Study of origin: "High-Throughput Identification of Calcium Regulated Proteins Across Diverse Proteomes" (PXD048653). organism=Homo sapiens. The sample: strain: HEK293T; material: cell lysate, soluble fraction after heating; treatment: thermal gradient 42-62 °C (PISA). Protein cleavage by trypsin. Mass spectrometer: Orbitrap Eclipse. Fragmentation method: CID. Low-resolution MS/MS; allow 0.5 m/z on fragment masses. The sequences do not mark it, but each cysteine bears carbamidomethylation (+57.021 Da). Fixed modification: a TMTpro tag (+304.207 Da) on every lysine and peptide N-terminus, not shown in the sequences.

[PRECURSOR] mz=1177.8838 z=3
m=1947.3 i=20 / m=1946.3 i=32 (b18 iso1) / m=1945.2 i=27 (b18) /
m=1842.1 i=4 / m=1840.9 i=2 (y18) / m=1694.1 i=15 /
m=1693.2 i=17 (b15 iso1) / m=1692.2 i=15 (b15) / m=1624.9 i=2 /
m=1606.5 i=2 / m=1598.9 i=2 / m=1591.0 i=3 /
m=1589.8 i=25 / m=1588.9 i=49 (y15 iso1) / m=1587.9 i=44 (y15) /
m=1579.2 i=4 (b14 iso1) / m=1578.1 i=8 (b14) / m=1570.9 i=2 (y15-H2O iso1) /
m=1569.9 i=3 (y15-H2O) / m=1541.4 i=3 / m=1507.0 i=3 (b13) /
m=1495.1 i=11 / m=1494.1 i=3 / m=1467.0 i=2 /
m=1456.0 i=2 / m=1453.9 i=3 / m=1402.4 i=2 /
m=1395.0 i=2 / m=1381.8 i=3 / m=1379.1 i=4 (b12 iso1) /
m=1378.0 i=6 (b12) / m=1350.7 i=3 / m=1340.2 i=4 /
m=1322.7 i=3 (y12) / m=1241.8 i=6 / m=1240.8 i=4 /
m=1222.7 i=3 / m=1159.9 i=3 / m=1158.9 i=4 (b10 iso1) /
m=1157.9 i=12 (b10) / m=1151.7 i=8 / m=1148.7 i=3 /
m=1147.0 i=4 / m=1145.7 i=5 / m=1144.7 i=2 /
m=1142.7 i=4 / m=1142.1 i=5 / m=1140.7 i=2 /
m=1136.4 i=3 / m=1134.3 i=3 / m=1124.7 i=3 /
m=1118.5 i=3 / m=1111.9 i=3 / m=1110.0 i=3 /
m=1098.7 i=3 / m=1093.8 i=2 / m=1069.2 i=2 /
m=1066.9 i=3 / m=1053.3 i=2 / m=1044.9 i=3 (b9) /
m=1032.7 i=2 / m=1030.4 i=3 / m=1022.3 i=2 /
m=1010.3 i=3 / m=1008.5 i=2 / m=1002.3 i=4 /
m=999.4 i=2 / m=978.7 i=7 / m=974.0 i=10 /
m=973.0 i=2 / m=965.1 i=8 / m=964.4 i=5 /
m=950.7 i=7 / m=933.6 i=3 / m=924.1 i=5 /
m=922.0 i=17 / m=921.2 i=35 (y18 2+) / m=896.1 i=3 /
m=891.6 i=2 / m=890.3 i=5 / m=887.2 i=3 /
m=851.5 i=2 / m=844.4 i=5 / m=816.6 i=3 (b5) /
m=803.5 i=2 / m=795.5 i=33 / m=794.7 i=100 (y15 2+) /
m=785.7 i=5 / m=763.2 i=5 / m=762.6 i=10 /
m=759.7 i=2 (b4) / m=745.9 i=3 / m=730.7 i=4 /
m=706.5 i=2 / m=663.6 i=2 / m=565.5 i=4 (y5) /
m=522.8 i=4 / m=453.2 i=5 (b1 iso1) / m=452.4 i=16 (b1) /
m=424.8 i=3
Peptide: FPPLGGGGGIGYEANPGVPPATM[Oxidation]SGSMM[Oxidation]GSDMR
ID confidence: 0.20
Not ruled out: FPPLGGGGGIGYEANPGVPPATM[Oxidation]SGSM[Oxidation]MGSDMR (confidence 0.20); FPPLGGGGGIGYEANPGVPPATMSGSM[Oxidation]M[Oxidation]GSDMR (confidence 0.15); FPPLGGGGGIGYEANPGVPPATMSGSMM[Oxidation]GSDM[Oxidation]R (confidence 0.10); something else (confidence 0.35)
Precursor neutral mass: 3530.630 Da